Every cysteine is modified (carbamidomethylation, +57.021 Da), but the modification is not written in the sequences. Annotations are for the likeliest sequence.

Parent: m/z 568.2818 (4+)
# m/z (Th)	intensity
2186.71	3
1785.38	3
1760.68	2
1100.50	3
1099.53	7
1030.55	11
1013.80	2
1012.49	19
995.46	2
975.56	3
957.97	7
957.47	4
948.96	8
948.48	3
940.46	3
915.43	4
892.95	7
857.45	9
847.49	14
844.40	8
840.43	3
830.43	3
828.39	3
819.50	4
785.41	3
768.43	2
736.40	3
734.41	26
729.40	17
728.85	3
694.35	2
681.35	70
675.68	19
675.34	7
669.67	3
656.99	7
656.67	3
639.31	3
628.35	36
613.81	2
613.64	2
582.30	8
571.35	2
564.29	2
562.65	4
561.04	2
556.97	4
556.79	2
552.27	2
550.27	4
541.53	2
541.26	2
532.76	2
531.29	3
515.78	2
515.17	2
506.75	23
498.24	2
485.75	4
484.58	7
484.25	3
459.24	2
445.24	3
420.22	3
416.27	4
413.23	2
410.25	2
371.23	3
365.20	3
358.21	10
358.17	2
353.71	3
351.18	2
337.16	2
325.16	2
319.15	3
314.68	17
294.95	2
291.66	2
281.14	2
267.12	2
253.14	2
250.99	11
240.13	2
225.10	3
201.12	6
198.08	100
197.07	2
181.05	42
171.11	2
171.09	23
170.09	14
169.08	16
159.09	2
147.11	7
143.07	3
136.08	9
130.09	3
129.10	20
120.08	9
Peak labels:
* 147.11 = y1
* 358.21 = y3
* 445.24 = y4
* 582.30 = y5
* 291.66 = y5²⁺
* 844.40 = y7
* 915.43 = y8
* 1012.49 = y9
* 506.75 = y9²⁺
* 1099.53 = y10
* 550.27 = y10²⁺
* 728.85 = y13²⁺
* 892.95 = y16²⁺
* 957.47 = y17²⁺
* 681.35 = y18³⁺
* 420.22 = b10³⁺
* 129.10 = y1-H2O
* 130.09 = y1-NH3
* 171.09 = y3-NH3²⁺
* 564.29 = y5-H2O
* 995.46 = y9-NH3
* 498.24 = y9-NH3²⁺
* 541.26 = y10-H2O²⁺
* 948.48 = y17-H2O²⁺
* 948.96 = y17-NH3²⁺
* 371.23 = internal KEL
* 120.08 = F immonium
* 159.09 = W immonium
* 957.97 = y17²⁺ 13C
What it could be:
  (ac)-WKELSKEDLSPAFDHSPNK | strong
Chemical formula: C102H152N26O33 | Calculated monoisotopic mass: 2269.1015 Da | Bond coverage: 12 of 18 | Protein match: Tyrosine-protein phosphatase non-receptor type 2 (PTPN2, P17706) | Residues: 289-307 | Organism: Homo sapiens | Precursor neutral mass: 2269.098 Da

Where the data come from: Origin (species): Homo sapiens. Peptides were produced with trypsin as the protease. Which fragmentation method? HCD.